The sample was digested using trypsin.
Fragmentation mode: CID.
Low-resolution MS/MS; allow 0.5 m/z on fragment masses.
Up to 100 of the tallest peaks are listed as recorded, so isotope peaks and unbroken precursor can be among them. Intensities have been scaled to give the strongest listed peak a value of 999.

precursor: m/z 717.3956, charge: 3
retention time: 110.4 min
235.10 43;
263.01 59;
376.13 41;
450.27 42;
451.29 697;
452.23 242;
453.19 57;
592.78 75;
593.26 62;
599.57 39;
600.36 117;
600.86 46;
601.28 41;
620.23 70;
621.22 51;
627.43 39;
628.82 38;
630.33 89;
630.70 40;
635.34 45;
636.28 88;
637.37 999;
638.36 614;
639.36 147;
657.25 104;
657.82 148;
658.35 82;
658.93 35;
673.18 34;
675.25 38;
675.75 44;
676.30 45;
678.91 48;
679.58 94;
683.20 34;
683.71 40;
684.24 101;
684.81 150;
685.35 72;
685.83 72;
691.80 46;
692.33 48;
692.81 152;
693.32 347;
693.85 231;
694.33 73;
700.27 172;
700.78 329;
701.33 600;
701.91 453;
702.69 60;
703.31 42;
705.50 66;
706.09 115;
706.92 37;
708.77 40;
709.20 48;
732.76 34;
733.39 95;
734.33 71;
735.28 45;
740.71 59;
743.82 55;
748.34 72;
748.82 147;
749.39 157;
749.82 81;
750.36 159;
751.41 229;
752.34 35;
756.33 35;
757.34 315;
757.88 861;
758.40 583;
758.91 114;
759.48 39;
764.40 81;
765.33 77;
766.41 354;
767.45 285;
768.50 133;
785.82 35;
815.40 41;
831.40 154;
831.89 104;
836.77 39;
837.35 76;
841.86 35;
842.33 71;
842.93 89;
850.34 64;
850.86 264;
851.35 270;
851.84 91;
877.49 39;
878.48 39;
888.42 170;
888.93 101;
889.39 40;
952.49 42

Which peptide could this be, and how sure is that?
DFINFISDK[TMTpro]EWK[TMTpro] (confidence 0.99)

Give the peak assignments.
{"235.10": "a2", "263.01": "b2", "376.13": "b3", "451.29": "y1", "452.23": "y1 M+1", "630.33": "y10 3+", "637.37": "y2", "693.32": "b9 2+", "701.33": "y6 2+", "750.36": "b6", "757.34": "b10 2+ or y7 2+", "766.41": "y3", "837.35": "b7", "952.49": "b8"}

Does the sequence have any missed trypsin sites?
Yes; the enzyme missed 1, after K9.